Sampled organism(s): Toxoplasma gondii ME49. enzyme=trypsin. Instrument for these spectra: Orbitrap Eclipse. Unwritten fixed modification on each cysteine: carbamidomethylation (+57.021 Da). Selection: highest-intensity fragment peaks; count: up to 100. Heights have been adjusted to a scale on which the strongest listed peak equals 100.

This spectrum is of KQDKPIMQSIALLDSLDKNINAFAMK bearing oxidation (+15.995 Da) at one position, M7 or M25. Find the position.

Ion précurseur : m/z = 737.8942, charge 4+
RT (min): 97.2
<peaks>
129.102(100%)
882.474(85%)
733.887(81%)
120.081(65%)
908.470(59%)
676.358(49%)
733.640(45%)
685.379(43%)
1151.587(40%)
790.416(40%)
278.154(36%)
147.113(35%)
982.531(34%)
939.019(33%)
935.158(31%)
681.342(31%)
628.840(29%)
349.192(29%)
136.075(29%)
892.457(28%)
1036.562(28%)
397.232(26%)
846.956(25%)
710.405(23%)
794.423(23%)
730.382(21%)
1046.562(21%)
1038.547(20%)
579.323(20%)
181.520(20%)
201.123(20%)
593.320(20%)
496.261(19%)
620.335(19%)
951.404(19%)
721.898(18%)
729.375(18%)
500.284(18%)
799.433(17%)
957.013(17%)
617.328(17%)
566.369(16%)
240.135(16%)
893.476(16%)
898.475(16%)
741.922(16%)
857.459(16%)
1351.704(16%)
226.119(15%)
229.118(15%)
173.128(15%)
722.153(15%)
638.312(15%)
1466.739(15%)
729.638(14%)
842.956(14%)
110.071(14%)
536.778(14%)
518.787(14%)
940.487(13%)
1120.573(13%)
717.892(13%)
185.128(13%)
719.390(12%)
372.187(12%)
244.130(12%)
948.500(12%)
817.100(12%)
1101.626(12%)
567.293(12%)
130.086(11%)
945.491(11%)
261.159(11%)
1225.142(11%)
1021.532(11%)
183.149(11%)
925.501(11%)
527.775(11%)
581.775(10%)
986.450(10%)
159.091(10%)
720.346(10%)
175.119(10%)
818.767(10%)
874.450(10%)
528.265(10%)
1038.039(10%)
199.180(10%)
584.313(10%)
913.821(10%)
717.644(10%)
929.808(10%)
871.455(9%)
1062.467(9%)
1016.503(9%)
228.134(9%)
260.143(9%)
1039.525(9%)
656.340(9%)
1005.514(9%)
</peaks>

On the basis of y12++ at 676.358, b12++ at 685.379 and y8 at 908.470, the site that fits is M7, not M25. With the modification at M7, the peptide reads KQDKPIM[+15.9949]QSIALLDSLDKNINAFAMK.

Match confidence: very strong, 99%
Annotated peaks: 120.08: b2-H2O++; 129.10: y1-H2O; 130.09: y1-NH3; 147.11: y1; 173.13: internal SI-CO; 185.13: internal IA; 201.12: internal SI; 228.13: internal NI; 229.12: internal LD; 240.14: b2-NH3; 244.13: internal DK; 260.14: y2-H2O; 278.15: y2; 349.19: y3; 372.19: b3; 496.26: y4; 500.28: b4; 518.79: y9++; 527.78: b9-H2O++; 528.27: b9-NH3++; 536.78: b9++; 567.29: y5; 579.32: b5-H2O; 584.31: b10-H2O++; 593.32: b10++; 628.84: b11++; 676.36: y12++; 681.34: y6; 685.38: b12++; 721.90: prec-CH4SO++++; 722.15: prec-CH4SO++++ M+1; 733.64: prec-NH3++++; 733.89: prec-NH3++++ M+1; 741.92: b13++; 790.42: y14++; 794.42: y7; 799.43: b14++; 817.10: y22+++; 842.96: b15++; 846.96: y15++; 857.46: b7; 882.47: y16++; 908.47: y8; 939.02: y17++; 948.50: b17-NH3++; 957.01: b17++; 982.53: y18++; 1036.56: y9; 1038.04: y19-NH3++; 1038.55: y19-NH3++ M+1; 1046.56: y19++; 1151.59: y10; 1225.14: y22++; 1351.70: y12; 1466.74: y13